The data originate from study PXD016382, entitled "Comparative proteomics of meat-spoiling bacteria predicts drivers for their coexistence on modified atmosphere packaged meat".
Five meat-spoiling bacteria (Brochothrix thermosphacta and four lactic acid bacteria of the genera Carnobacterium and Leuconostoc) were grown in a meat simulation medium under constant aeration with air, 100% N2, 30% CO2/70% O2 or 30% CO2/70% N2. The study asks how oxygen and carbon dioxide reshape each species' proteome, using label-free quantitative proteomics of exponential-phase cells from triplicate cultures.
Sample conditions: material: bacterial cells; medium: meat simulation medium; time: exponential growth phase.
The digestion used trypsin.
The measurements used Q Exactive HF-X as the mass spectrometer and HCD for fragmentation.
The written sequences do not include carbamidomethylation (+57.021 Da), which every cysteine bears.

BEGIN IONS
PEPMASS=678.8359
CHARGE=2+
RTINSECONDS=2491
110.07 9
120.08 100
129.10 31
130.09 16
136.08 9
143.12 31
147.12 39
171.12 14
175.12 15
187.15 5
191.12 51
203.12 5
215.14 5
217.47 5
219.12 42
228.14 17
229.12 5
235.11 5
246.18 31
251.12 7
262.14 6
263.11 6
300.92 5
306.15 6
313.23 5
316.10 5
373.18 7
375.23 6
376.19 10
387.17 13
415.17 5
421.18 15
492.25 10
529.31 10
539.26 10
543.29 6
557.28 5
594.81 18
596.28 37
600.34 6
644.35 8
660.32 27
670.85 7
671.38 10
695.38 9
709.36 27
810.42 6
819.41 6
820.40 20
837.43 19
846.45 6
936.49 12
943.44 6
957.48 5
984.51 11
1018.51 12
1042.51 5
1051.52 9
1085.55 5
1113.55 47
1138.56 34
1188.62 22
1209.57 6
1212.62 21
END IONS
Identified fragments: 147.12 = y1 +K | 262.14 = y2 +D | 709.36 = y6 | 837.43 = y7 +Q | 936.49 = y8 +V | 421.18 = b4 | 129.10 = y1-H2O | 130.09 = y1-NH3 | 373.18 = y3-NH3 | 819.41 = y7-H2O | 820.40 = y7-NH3 | 136.08 = Y immonium
Candidates:
* GYEAVQVGYQDK [highly likely, 90%]
Chemical formula: C60H89N15O21
Calculated mass: 1355.6357 Da
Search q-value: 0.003
Protein match: Large ribosomal subunit protein uL3 (rplC, A0A2R7ZTX4)
Protein positions: 45-56
Protein's organism: Carnobacterium divergens
Observed mass: 1355.657 Da
Termini: one end was not made by the enzyme
Residues whose order the peaks leave open: G1-A4, V7-Q10